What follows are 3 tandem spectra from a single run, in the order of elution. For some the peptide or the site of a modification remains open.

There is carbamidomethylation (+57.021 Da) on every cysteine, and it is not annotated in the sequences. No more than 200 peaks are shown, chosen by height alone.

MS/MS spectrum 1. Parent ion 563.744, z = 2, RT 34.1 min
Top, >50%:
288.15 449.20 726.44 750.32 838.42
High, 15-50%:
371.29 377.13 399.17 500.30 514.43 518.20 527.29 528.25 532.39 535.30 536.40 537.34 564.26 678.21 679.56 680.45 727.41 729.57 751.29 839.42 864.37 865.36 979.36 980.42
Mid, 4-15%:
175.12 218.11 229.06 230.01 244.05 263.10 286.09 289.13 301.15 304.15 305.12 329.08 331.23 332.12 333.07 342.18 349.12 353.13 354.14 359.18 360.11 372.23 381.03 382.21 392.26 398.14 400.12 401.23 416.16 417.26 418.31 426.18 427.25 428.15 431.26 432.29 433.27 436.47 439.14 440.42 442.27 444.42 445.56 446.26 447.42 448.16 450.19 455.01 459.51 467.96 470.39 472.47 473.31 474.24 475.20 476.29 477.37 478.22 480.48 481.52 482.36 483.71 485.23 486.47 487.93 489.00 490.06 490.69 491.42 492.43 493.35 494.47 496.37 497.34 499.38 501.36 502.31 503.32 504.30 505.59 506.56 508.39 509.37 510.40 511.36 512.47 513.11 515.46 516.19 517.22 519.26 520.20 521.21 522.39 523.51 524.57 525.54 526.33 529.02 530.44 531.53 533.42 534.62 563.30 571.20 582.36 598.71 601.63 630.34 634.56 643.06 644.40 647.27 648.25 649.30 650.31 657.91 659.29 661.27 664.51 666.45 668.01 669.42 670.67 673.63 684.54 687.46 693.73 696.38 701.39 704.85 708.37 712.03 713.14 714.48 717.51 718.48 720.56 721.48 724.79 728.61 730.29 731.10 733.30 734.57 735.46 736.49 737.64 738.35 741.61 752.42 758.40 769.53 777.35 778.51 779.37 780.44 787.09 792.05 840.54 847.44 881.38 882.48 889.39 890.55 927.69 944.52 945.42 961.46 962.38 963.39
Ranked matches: {"FN[+0.9840]NWDGSSAK": "uncertain", "FNN[+0.9840]WDGSSAK": "outside chance"}
Annotation, taking the likeliest candidate: [(750.32, "y7"), (449.20, "y5"), (288.15, "y3-NH3"), (979.36, "y9"), (751.29, "y7 isotope"), (377.13, "b3"), (864.37, "y8"), (678.21, "b5"), (865.36, "y8 isotope"), (360.11, "b3-NH3"), (962.38, "b9-H2O or y9-NH3"), (359.18, "b3-H2O"), (450.19, "y5 isotope"), (392.26, "y4"), (305.12, "y3"), (263.10, "b2"), (349.12, "a3"), (218.11, "y2")]

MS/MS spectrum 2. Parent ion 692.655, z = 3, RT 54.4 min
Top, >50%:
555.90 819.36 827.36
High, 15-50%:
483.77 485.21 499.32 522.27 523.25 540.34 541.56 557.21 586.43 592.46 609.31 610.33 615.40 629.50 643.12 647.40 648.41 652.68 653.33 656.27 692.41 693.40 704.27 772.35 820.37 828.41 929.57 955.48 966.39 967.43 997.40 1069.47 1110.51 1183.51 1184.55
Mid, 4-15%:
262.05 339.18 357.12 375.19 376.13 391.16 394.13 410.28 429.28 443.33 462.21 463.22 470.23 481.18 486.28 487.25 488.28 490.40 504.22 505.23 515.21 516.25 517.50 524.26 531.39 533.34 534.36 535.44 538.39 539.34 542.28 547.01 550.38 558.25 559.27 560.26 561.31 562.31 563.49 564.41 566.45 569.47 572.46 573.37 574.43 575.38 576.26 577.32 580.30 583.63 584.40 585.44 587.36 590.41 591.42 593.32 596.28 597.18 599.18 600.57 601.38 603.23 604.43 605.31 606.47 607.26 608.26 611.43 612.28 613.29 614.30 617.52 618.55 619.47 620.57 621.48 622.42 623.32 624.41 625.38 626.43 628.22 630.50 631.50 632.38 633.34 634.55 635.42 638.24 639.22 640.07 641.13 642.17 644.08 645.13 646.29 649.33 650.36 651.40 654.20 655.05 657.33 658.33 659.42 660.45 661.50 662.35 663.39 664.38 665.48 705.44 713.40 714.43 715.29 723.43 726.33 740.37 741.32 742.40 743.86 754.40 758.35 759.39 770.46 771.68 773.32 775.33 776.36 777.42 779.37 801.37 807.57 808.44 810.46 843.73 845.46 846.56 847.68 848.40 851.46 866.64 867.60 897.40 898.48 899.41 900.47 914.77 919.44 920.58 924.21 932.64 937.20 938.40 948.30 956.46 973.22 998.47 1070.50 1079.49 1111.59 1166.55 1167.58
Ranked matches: {"MSYKDFPQLFN[+0.9840]GGQATDR": "secure"}
Calculated monoisotopic mass: 2074.9418 Da
Annotation: [(819.36, "y8"), (555.90, "b9 2+"), (966.39, "y9"), (483.77, "y9 2+"), (629.50, "b10 2+"), (499.32, "b8 2+"), (647.40, "y6"), (820.37, "y8 isotope"), (997.40, "b8"), (1110.51, "b9"), (540.34, "y10 2+"), (704.27, "y7"), (772.35, "b6"), (929.57, "y16 2+"), (967.43, "y9 isotope"), (973.22, "y17 2+"), (462.21, "y4"), (590.41, "y5"), (391.16, "y3"), (1111.59, "b9 isotope"), (607.26, "b5-H2O"), (801.37, "y8-H2O"), (1079.49, "y10"), (998.47, "b8 isotope"), (773.32, "b6 isotope"), (705.44, "y7 isotope"), (463.22, "y4 isotope")]

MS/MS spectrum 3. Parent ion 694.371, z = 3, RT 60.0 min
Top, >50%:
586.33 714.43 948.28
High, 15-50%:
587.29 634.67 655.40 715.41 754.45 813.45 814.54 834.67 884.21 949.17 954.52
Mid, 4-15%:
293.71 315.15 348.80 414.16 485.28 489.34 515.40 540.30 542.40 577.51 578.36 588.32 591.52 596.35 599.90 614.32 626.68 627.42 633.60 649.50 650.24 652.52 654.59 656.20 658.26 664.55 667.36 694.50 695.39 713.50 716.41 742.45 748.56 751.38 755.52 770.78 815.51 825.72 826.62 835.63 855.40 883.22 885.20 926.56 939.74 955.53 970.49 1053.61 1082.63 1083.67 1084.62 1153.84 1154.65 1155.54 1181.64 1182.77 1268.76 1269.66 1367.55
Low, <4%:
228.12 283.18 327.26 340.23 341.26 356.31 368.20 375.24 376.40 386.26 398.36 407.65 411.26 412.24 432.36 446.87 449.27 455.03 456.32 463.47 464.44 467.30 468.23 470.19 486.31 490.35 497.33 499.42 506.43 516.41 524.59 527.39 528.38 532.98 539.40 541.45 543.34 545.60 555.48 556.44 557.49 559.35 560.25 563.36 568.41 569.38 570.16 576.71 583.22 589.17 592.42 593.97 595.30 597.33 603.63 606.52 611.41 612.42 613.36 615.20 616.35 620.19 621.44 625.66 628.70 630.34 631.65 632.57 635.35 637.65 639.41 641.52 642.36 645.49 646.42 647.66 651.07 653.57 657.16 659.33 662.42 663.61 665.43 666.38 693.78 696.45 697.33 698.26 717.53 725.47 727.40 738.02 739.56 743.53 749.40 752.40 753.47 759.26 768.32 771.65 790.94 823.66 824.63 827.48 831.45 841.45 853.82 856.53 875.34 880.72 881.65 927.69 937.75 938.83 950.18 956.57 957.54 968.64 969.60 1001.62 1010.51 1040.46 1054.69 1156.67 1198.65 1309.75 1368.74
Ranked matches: {"KPGKEDGNKPGKEDGNKPGK at M+1": "outside chance"}
Annotation: [(655.40, "b6"), (954.52, "b9"), (770.78, "y15 2+"), (656.20, "b6 isotope"), (713.50, "y14 2+"), (540.30, "b5")]

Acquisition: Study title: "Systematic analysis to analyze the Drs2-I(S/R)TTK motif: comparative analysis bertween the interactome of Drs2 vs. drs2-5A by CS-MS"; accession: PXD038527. Organism of origin: Saccharomyces cerevisiae. Cleavage enzyme: trypsin. Fragmentation: CID; instrument: LTQ Orbitrap Velos. MS2 resolution: low (0.5 m/z tolerance).